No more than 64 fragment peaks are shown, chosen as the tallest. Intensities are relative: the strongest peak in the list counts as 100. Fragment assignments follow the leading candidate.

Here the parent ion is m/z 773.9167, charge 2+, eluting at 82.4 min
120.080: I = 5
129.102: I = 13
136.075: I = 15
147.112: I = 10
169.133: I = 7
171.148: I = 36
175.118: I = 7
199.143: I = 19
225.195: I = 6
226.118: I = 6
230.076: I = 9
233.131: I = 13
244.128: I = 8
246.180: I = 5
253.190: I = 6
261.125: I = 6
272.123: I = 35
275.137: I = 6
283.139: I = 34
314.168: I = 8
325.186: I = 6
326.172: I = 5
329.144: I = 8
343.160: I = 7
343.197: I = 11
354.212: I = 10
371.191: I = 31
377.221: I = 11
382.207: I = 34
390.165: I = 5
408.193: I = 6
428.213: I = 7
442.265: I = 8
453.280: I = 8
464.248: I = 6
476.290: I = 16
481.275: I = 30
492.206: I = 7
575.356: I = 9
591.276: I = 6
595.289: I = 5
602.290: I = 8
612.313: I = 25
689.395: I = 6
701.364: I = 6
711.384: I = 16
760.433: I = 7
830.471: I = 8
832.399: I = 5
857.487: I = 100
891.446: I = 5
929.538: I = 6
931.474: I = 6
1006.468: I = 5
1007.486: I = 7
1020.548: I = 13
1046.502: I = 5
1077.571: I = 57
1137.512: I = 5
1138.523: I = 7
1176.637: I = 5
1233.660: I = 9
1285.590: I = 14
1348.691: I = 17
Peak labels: 129.102 y1-H2O, 136.075 imm(Y), 147.112 y1, 171.148 a2, 199.143 b2, 246.180 y2, 272.123 VDG internal, 283.139 PGQ internal, 314.168 b3, 329.144 DGVG internal, 343.197 a4, 371.191 b4, 377.221 y3, 382.207 PGQV internal, 476.290 y4, 481.275 PGQVV internal, 575.356 y5, 612.313 PGQVVM internal, 760.433 y7, 857.487 y8, 1020.548 y9, 1077.571 y10, 1176.637 y11, 1233.660 y12, 1348.691 y13
Ranked matches:
* VVDGVGYPGQVVMVK, probability 99%
Chemical formula: C70H115N17O20S | Monoisotopic mass: 1545.8225 Da | Intensity explained: 67% | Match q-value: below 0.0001 | From protein: Large ribosomal subunit protein bL9m (MEDL_27587, A0A8S3RXI4) | Precursor neutral mass: 1545.819 Da | Stretches of unproven order: G9-Q10

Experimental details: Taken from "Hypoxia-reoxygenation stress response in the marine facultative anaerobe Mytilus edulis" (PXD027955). The sample material stems from Mytilus edulis. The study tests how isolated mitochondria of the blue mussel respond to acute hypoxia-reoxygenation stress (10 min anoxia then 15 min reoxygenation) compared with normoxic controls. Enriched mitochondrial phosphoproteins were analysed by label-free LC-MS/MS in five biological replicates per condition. Experimental condition: material: digestive gland mitochondria; extract: phosphoprotein enrichment; treatment: hypoxia-reoxygenation (10 min anoxia, 15 min reoxygenation). Digested with trypsin. Spectrometer: Q Exactive.